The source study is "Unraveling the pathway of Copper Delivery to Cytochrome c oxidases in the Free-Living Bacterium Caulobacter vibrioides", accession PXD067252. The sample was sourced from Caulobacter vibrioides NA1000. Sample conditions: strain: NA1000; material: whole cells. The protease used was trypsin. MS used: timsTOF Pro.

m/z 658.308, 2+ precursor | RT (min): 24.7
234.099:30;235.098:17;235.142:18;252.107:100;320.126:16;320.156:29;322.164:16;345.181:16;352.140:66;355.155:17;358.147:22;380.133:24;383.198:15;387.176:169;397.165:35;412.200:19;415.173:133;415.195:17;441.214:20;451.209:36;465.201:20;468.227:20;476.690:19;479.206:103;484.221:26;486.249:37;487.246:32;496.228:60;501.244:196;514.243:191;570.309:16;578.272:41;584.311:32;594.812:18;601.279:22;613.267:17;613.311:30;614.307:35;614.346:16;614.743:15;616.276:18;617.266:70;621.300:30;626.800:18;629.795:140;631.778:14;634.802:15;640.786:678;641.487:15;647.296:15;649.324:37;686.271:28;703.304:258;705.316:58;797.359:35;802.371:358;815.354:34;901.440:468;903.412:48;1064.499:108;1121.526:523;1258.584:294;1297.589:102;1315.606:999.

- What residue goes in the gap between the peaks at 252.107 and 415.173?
  Taking the difference yields 163.066, in agreement with tyrosine (Y), residue mass 163.063.

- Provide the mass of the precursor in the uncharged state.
  1314.601 Da, from (m/z − 1.00728) × 2.

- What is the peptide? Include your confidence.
  GHGYVVSDYYR
Confidence in the match: almost certain

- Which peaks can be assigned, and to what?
  234.099 is b3-H2O, 252.107 is b3, 387.176 is a4, 397.165 is b4-H2O, 415.173 is b4, 465.201 is int. VSDY, 484.221 is y3-NH3, 486.249 is a5, 496.228 is b5-H2O, 501.244 is y3, 514.243 is b5, 613.311 is b6, 616.276 is y4, 629.795 is y10++, 686.271 is y5-NH3, 703.304 is y5, 797.359 is b8-H2O, 802.371 is y6, 815.354 is b8, 901.440 is y7, 1064.499 is y8, 1121.526 is y9, 1258.584 is y10, 1315.606 is precursor

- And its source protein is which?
  Uncharacterized protein (CCNA_02517, A0A0H3CAV6), residues 127 to 137.

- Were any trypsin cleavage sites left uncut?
  No.